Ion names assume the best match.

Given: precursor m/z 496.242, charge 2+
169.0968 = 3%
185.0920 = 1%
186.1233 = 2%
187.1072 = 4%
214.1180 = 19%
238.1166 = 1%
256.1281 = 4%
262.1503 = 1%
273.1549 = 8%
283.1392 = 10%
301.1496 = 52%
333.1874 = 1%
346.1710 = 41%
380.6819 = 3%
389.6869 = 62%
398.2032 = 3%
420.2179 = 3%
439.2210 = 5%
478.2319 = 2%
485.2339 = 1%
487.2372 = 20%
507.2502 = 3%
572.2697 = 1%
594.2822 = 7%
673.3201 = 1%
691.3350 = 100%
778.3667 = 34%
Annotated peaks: 262.1503 [y2 +SR], 333.1874 [y3 +A], 420.2179 [y4 +S], 507.2502 [y5 +S], 594.2822 [y6 +S], 691.3350 [y7 +P], 346.1710 [y7^2], 778.3667 [y8 +S], 389.6869 [y8^2], 439.2210 [y9^2 +V], 214.1180 [b3 +GGV], 301.1496 [b4 +S], 398.2032 [b5 +P], 485.2339 [b6 +S], 572.2697 [b7 +S], 673.3201 [y7-18], 380.6819 [y8-18^2], 283.1392 [b4-18], 186.1233 [a3], 273.1549 [a4], 487.2372 [precursor-18^2], 169.0968 [int VS-18], 185.0920 [int SP], 187.1072 [int VS]
Putative peptide: GGVSPSSSASR - 99%
Modifications: none; Chemical formula: C38H66N14O17; Calculated mass: 990.4730 Da; Bonds covered: 8 of 10; Neutral mass: 990.469 Da

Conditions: Sample conditions: run type: standard. Note that fragmentation was by HCD. The peptides are synthetic standards.